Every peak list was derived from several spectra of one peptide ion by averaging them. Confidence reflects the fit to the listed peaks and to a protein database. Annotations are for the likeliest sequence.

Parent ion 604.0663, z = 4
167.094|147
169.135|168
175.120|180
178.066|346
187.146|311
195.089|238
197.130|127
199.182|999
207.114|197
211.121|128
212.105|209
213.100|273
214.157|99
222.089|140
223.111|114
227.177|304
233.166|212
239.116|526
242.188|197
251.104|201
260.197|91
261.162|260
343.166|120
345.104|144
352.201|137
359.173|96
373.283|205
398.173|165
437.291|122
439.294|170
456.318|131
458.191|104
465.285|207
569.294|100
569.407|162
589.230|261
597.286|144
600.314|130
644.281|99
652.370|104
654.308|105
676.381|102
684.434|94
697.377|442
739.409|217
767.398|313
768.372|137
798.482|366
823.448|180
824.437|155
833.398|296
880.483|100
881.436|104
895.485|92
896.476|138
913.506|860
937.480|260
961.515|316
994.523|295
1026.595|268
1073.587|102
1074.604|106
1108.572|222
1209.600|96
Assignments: 260.20 (y2) | 373.28 (y3) | 187.15 (y3^2+) | 767.40 (y20^3+) | 227.18 (b2) | 465.29 (b4) | 676.38 (b6) | 823.45 (b7) | 937.48 (b8) | 994.52 (b9) | 1108.57 (b10) | 1209.60 (b11) | 242.19 (y2-H2O) | 569.41 (y5-CH4SO) | 768.37 (b14-NH3^2+) | 199.18 (a2) | 437.29 (a4) | 352.20 (internal-ITH) | 359.17 (internal-PNF) | 644.28 (internal-PNFNGN) | 824.44 (b7 isotope)
Proposed peptides:
#1 IITHPNFNGNTLDN[Deamidated]DIM[Oxidation]LIKL 95%
Modifications: deamidation on N14 and oxidation on M17
Formula: C107H173N27O34S
Calculated monoisotopic mass: 2412.2359 Da
Matched intensity: 35%
Order taken from the database: T3-H4, P5-N6, L12-L18, K20-L21

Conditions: Source species: Escherichia coli. The experiment used HCD for fragmentation.